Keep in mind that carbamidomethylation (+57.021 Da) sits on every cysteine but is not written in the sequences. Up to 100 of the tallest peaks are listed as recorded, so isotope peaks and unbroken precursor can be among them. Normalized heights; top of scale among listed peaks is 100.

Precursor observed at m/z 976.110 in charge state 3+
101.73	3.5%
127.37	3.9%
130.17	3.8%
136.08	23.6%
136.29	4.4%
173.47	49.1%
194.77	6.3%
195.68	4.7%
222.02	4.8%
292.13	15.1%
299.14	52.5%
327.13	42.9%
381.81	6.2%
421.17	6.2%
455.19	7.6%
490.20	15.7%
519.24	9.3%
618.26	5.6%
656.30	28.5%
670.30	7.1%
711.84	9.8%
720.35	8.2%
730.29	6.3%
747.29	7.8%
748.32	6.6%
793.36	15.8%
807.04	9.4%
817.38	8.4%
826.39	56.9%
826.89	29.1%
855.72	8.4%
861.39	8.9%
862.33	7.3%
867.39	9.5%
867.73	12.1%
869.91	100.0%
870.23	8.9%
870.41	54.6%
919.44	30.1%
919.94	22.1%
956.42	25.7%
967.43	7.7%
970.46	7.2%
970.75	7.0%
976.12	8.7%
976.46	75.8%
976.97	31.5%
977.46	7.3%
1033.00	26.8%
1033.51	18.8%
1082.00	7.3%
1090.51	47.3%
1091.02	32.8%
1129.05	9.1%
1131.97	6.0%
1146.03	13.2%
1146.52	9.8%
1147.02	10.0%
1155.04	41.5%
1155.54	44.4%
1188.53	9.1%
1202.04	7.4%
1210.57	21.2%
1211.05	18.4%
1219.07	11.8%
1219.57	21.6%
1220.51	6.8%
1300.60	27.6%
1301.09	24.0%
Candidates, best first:
#1 YYYQEDLNVSPDQELLYHHAEGDK (99%)
Modifications: none | Calculated monoisotopic mass: 2925.3093 Da | Share of listed intensity explained: 74% | Backbone bonds with an ion: 13 of 23 | From protein: Nucleosome assembly protein Nap2 (nap2, B6JX16) | Taxon: Schizosaccharomyces japonicus | Measured neutral mass: 2925.308 Da | Residues the ladder does not order: L7-N8, P11-D12, Q13-L16, A20-K24
Fragment ions:
ion	m/z
Y immonium	136.08
int. YQ	292.13
a2	299.14
b2	327.13
int. YQE	421.17
int. YYQ	455.19
b3	490.20
y5	519.24
b4	618.26
y6	656.30
y12-NH3²⁺	711.84
y12²⁺	720.35
b5	747.29
y7	793.36
y14-H2O²⁺	817.38
y14²⁺	826.39
y14²⁺ M+1	826.89
y15-NH3²⁺	861.39
b6	862.33
y15²⁺	869.91
y15²⁺ M+1	870.41
y16²⁺	919.44
y16²⁺ M+1	919.94
y8	956.42
p³⁺	976.12
y18²⁺	1033.00
y18²⁺ M+1	1033.51
y19-NH3²⁺	1082.00
y19²⁺	1090.51
y19²⁺ M+1	1091.02
y20-H2O²⁺	1146.03
y20-NH3²⁺	1146.52
y20-NH3²⁺ M+1	1147.02
y20²⁺	1155.04
y20²⁺ M+1	1155.54
b9	1188.53
y21-NH3²⁺	1210.57
y21²⁺	1219.07
y21²⁺ M+1	1219.57
y22²⁺	1300.60
y22²⁺ M+1	1301.09

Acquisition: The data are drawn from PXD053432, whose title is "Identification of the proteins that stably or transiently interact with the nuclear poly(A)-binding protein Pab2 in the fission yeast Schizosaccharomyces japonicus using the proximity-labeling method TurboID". Source species: Schizosaccharomyces japonicus. Cells lysed in RIPA buffer; biotinylated proteins captured on streptavidin beads, trypsin-digested, desalted on SOLAµ plates; label-free nanoLC-MS/MS (Easy-nLC 1200, 60-min C18 gradient) on Orbitrap Fusion; MaxQuant search. Experimental condition: material: vegetative cells; genotype: Pab2-TurboID fusion; treatment: bait: Pab2-TurboID proximity labeling; extract: streptavidin enrichment of biotinylated proteins. Digestion was done with trypsin. Spectra were acquired by HCD fragmentation; the instrument was Orbitrap Fusion.